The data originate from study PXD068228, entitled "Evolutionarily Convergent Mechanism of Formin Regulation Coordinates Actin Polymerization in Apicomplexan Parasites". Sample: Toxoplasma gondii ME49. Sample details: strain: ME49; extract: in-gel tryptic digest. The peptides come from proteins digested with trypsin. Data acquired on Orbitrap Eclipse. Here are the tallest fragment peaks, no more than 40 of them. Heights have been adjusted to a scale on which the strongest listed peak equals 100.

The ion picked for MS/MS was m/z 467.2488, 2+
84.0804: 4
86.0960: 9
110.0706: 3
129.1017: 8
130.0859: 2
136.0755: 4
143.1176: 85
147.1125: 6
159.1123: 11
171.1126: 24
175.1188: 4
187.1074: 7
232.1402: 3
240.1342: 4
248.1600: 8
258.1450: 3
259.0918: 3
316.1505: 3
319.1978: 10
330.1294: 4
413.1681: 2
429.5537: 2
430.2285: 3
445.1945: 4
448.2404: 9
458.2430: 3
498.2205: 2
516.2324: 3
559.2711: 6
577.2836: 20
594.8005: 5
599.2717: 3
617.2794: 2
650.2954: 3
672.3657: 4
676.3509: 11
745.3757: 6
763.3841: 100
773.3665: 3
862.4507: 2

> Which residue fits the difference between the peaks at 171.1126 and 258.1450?
The separation is 87.0324, consistent with serine (S) at residue mass 87.0320.

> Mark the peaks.
immonium K-NH3 at 84.08; y(1)-H2O at 129.10; y(1)-NH3 at 130.09; a(2) at 143.12; y(1) at 147.11; int VS-CO at 159.11; b(2) at 171.11; int VS at 187.11; b(3)-H2O at 240.13; y(2) at 248.16; b(3) at 258.15; int EE at 259.09; int SVE at 316.15; y(3) at 319.20; int EEA at 330.13; y(4)-H2O at 430.23; int SVEE at 445.19; y(4) at 448.24; parent-H2O++ at 458.24; y(5)-H2O at 559.27; y(5) at 577.28; y(6) at 676.35; y(7)-H2O at 745.38; y(7) at 763.38; y(8) at 862.45

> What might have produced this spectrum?
AVSVEEATK - 99%